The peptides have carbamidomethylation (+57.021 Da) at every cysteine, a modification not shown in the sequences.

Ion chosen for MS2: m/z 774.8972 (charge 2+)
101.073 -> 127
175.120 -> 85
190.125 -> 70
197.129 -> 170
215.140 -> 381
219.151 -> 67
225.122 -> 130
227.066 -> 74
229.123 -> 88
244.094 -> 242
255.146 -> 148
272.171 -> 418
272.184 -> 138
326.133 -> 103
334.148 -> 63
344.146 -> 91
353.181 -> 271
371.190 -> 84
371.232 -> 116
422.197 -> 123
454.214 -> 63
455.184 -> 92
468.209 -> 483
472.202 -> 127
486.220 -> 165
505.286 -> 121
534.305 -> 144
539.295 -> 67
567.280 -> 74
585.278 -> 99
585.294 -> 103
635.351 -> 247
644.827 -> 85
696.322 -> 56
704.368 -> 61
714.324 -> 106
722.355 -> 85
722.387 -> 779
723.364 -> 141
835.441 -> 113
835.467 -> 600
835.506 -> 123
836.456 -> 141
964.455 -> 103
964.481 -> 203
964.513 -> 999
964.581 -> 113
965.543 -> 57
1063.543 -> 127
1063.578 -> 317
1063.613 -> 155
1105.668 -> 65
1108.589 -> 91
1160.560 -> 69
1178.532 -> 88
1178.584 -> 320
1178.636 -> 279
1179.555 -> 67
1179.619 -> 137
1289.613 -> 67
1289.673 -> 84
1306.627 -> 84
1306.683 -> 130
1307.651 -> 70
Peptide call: EIQDVEISTYVPR - 0.99
Formula: C68H109N17O24
Error: -2.1 ppm
Explained intensity: 66%
Cleavages seen: 10 of 12
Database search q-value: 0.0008
Residues the ladder does not order: E1-I2, Y10-V11
What each peak is:
* 175.120 = y1 +R
* 272.171 = y2 +P
* 534.305 = y4 +YV
* 635.351 = y5 +T
* 722.387 = y6 +S
* 835.467 = y7 +I
* 964.513 = y8 +E
* 1063.578 = y9 +V
* 1178.584 = y10 +D
* 1306.683 = y11 +Q
* 371.190 = b3 +EIQ
* 486.220 = b4 +D
* 585.294 = b5 +V
* 714.324 = b6 +E
* 255.146 = y2-17
* 704.368 = y6-18
* 1289.613 = y11-17
* 644.827 = y11-18(2+)
* 225.122 = b2-18
* 353.181 = b3-18
* 468.209 = b4-18
* 567.280 = b5-18
* 696.322 = b6-18
* 1160.560 = b10-18
* 215.140 = a2
* 197.129 = int(VP)
* 244.094 = int(QD)
* 326.133 = int(DVE-18)
* 344.146 = int(DVE)
* 472.202 = int(QDVE)

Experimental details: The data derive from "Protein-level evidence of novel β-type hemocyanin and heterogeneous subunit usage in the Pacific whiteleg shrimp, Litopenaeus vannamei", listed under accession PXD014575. The specimen is from Penaeus vannamei. The sample: material: hemolymph. The protease used was trypsin. Mass spectrometer: TripleTOF 5600.